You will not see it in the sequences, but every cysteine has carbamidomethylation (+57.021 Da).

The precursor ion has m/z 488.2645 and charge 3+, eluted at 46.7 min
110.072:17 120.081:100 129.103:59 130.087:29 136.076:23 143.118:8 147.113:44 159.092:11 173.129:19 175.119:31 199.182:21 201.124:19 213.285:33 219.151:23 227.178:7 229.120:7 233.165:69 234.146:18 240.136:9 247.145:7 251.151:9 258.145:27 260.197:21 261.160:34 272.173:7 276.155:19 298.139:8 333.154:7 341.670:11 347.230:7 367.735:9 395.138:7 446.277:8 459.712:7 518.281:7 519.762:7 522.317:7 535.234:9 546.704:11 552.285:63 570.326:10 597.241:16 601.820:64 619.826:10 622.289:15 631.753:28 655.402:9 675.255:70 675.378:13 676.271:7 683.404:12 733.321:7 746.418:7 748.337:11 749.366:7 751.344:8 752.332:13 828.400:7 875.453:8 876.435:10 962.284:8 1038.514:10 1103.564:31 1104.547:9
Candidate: IFVGGLKDDIEEK - firm, 99%
PTMs: none; Molecular formula: C66H107N15O22; Backbone bonds with an ion: 7 of 12; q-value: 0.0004; Protein match: Heterogeneous nuclear ribonucleoprotein A0b isoform X1 (hnrnpa0b, A0AC58H5Q9); Position in protein: 101-113; Species: Danio rerio; Precursor neutral mass: 1461.772 Da; Order not fixed by the main ion series: I1-F2, G4-L6, I10-E11
Peak identities:
mz,ion
147.113,y1
276.155,y2
518.281,y4
748.337,y6
876.435,y7
1103.564,y10
552.285,y10++
601.820,y11++
261.160,b2
129.103,y1-H2O
130.087,y1-NH3
258.145,y2-H2O
233.165,a2
201.124,internal DI-CO
219.151,internal FV-CO
229.120,internal DI
247.145,internal FV
120.081,imm(F)

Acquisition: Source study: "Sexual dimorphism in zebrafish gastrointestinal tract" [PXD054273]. The specimen is from Danio rerio. Conditions of this sample: material: gastrointestinal tract. Protease: trypsin. For these measurements the instrument was Q Exactive HF and fragmentation was done by HCD.